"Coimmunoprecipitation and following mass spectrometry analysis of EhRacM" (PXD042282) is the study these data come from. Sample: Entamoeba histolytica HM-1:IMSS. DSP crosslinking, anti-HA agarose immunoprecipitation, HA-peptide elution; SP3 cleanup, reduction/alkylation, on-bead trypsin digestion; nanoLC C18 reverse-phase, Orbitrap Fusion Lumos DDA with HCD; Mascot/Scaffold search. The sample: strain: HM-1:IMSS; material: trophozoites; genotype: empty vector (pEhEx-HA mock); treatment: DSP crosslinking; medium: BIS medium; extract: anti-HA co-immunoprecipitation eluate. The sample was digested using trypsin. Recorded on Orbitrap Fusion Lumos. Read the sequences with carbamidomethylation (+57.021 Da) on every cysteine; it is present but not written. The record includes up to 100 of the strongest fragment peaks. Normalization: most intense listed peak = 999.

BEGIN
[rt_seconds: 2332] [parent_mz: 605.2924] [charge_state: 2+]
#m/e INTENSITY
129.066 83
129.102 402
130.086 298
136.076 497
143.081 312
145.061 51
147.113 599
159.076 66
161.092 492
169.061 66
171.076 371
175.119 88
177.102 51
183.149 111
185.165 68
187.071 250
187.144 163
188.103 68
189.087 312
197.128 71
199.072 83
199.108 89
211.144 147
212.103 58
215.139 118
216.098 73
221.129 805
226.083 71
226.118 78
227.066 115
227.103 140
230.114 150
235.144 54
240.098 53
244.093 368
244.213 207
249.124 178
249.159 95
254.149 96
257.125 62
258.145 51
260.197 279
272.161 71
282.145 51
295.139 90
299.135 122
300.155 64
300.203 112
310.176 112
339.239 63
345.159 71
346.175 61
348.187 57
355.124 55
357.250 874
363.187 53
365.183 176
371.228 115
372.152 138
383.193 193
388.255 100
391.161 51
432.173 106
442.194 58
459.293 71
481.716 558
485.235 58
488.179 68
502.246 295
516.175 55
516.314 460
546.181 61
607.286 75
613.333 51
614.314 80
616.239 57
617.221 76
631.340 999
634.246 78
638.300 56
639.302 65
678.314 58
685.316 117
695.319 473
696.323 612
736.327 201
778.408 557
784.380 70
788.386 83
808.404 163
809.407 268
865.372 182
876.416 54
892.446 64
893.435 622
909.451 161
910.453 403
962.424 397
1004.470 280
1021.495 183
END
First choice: STQDFN(deam)GAQLK
Confidence: 0.99
Mods: deamidation on N6 | Precursor error: +2.4 ppm | Matched intensity: 40% | Backbone bonds with an ion: 9 of 10 | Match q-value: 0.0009 | Source protein: 26S protease regulatory subunit, putative (EHI_053020, C4M3C0) | Organism: Entamoeba histolytica | Measured neutral mass: 1208.570 Da | Order not fixed by the main ion series: S1-T2
Fragment matches: 129.102 y1-H2O, 130.086 y1-NH3, 147.113 y1, 161.092 a2, 171.076 b2-H2O, 189.087 b2, 244.093 internal N(deam)GA, 257.125 internal GAQ, 260.197 y2, 299.135 b3-H2O, 371.228 y3-NH3, 372.152 internal N(deam)GAQ, 388.255 y3, 391.161 internal QDF, 432.173 b4, 459.293 y4, 502.246 y9-H2O 2+, 516.314 y5, 614.314 y6-NH3, 631.340 y6, 778.408 y7, 876.416 y8-NH3, 893.435 y8, 1004.470 y9-NH3, 1021.495 y9